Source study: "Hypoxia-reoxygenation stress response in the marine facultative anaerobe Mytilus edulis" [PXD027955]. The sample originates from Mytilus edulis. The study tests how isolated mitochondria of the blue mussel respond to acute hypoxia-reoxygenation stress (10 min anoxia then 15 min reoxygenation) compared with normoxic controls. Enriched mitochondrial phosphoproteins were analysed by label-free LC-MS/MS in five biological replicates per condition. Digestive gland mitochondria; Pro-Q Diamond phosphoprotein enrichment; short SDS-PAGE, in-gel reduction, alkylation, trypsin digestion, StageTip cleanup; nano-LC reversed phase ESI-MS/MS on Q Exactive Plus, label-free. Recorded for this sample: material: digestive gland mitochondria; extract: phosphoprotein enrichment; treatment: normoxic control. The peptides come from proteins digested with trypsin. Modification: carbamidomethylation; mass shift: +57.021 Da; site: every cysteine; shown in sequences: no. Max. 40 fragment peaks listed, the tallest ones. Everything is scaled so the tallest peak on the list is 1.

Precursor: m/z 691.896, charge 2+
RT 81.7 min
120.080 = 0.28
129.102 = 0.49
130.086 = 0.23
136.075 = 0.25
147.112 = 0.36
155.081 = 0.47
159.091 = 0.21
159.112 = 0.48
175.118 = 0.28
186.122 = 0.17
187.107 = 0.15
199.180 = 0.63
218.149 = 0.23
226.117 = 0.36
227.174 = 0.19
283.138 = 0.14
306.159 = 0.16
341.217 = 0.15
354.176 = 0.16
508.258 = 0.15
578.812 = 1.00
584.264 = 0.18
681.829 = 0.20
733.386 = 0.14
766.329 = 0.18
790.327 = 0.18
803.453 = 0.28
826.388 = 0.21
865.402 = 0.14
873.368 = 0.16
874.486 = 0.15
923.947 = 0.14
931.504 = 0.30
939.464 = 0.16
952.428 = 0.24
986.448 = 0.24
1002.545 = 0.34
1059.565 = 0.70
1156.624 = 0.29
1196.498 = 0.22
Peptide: LLPGAGATEIELAK
Assignment confidence: almost certain, 99%
Mods: none
Calculated monoisotopic mass: 1381.7817 Da
Intensity explained: 58%
Bond coverage: 8 of 13
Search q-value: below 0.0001
Measured neutral mass: 1381.777 Da
Stretches of unproven order: T8-L12
Fragment assignments:
* 578.812 = y12++
* 1059.565 = y11
* 199.180 = a2
* 129.102 = y1-H2O
* 155.081 = internal-PG
* 147.112 = y1
* 226.117 = internal-PGA
* 1002.545 = y10
* 931.504 = y9
* 1156.624 = y12
* 803.453 = y7
* 130.086 = y1-NH3
* 218.149 = y2
* 227.174 = b2
* 354.176 = internal-PGAGA
* 874.486 = y8
* 283.138 = internal-PGAG
Further peaks fit a co-eluting peptide: SVDESVEEFADR, charge 2, m/z 691.80; its peaks: y1 175.118, b2 187.107, y6 766.329, y7 865.402, y8 952.428, y10 1196.498